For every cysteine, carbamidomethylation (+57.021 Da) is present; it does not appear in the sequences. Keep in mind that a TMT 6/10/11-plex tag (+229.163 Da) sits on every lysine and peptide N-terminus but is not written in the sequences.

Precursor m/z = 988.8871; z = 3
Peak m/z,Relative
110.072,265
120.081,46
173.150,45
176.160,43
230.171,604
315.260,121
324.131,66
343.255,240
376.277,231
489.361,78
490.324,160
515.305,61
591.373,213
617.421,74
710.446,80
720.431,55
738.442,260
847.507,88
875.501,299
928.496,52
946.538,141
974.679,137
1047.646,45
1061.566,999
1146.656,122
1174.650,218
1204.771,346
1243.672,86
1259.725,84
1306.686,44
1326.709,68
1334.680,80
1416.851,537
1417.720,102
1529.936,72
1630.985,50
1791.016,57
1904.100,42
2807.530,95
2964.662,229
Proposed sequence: LFTFHADICTLPDTEKQIK
Confidence: 0.99
PTMs: only the fixed ones; Chemical formula: C127[13C]12H221N28[15N]3O37S; Mass error: -0.1 ppm; Explained intensity: 92%; Bonds covered: 16 of 18; Source protein: Albumin (ALB, P02769); Species: Bos taurus
Interpreted peaks: 110.072 -> imm H; 120.081 -> imm F; 230.171 -> intact tag; 315.260 -> a1; 324.131 -> internal HAD; 343.255 -> b1; 376.277 -> y1; 489.361 -> y2; 490.324 -> b2; 591.373 -> b3; 617.421 -> y3; 710.446 -> a4; 720.431 -> b4-H2O; 738.442 -> b4; 847.507 -> a5; 875.501 -> b5; 928.496 -> internal PDTEKQ; 946.538 -> b6; 974.679 -> y4; 1061.566 -> b7; 1146.656 -> a8; 1174.650 -> b8; 1204.771 -> y6; 1306.686 -> a9; 1334.680 -> b9; 1416.851 -> y8; 1417.720 -> b10-H2O; 1529.936 -> y9; 1630.985 -> y10; 1791.016 -> y11; 1904.100 -> y12; 2964.662 -> precursor

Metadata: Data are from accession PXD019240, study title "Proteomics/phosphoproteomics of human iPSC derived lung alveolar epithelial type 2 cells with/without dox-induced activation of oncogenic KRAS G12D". The sample was sourced from Homo sapiens. The protein sample was treated with trypsin for digestion. The instrument used was Q Exactive HF-X. Note that fragments of known charge are reported as if singly charged.